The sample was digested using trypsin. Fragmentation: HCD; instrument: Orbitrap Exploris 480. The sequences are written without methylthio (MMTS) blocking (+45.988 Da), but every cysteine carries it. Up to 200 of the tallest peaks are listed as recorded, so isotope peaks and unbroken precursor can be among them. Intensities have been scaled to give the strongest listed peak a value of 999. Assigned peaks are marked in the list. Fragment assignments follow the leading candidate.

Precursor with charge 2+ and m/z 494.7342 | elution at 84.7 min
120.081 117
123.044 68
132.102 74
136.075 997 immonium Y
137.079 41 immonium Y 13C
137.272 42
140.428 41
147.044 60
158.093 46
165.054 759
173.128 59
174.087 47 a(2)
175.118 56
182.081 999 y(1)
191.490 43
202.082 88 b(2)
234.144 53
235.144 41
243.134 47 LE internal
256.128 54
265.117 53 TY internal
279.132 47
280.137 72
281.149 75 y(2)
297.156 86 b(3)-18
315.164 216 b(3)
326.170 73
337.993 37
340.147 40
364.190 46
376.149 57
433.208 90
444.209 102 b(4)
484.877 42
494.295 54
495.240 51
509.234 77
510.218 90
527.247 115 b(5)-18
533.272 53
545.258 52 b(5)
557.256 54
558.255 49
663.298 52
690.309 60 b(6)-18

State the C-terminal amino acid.
Y = tyrosine.

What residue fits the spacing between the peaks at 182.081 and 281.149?
The residue mass of valine (V) is 99.068, which matches the gap of 99.068.

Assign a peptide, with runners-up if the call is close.
NSLETYVY 99%